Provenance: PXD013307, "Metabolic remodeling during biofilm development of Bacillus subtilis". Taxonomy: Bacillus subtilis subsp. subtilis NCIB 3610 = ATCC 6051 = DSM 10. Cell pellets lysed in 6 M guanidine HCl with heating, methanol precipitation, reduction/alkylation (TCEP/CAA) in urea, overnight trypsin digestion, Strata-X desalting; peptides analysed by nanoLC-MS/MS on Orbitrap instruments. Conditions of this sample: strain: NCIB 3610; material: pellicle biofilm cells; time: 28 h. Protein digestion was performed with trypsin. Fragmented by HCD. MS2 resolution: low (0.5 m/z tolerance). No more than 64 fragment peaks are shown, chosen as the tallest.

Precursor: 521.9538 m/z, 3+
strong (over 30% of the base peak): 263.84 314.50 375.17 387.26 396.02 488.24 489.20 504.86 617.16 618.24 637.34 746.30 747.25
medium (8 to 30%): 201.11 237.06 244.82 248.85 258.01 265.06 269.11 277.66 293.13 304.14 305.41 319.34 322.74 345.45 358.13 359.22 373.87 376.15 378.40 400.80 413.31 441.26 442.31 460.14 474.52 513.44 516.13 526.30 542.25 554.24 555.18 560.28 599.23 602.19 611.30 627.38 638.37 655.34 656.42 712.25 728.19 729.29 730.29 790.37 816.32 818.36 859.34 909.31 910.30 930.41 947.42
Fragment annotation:
277.66 b5^2+
304.14 y2
319.34 b6-H2O^2+
358.13 y3-NH3
373.87 y6^2+
375.17 y3
376.15 y3 iso1
400.80 b7-H2O^2+
441.26 b4
488.24 y4
489.20 y4 iso1
516.13 precursor-H2O^3+
526.30 a5
554.24 b5
599.23 y5-H2O
617.16 y5
618.24 y5 iso1
637.34 b6-H2O
655.34 b6
656.42 b6 iso1
746.30 y6
747.25 y6 iso1
818.36 b7
909.31 y7
947.42 b8
Possible peptides:
#1 KRGVLTYEEIAER	very high, 99%
Formula: C68H114N20O22
Calculated mass: 1562.8417 Da
Precursor mass error: -1.3 ppm
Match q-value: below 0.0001
Organism: Bacillus subtilis
Measured neutral mass: 1562.840 Da
Residues whose order the peaks leave open: K1-V4, E12-R13